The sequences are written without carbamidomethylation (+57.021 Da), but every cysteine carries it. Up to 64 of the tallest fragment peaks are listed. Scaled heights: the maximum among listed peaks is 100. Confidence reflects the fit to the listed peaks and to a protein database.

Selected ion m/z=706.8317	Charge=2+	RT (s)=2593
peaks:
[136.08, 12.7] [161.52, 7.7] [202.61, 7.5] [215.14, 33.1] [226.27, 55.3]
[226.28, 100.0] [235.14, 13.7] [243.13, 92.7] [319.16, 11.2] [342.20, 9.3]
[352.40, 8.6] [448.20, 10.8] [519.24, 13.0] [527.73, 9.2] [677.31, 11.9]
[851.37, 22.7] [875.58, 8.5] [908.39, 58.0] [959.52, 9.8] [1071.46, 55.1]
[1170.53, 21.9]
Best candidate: LEVYGSSSAAEDGK
How sure: high, 99%
Not ruled out: n/a
Modified residues: none
Formula: C59H93N15O25
Bonds covered: 8 of 13
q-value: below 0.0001
Protein: Uncharacterized protein (CHLRE_10g452450v5, A0A2K3DB95)
Taxon: Chlamydomonas reinhardtii
Precursor neutral mass: 1411.649 Da
Order not fixed by the main ion series: L1-E2, S8-A9, D12-K14
Marked peaks: 243.13 -> b2 | 908.39 -> y10 | 1071.46 -> y11 | 215.14 -> a2 | 851.37 -> y9 | 1170.53 -> y12 | 519.24 -> y5 | 136.08 -> immonium Y | 677.31 -> y7 | 319.16 -> y3 | 448.20 -> y4 | 342.20 -> b3

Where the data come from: The study covers Synechocystis sp. PCC 6803 and Chlamydomonas reinhardtii. Recorded for this sample: extract: co-immunoprecipitation eluate, in-gel trypsin digest. Proteolysis: trypsin. Fragmentation type: HCD.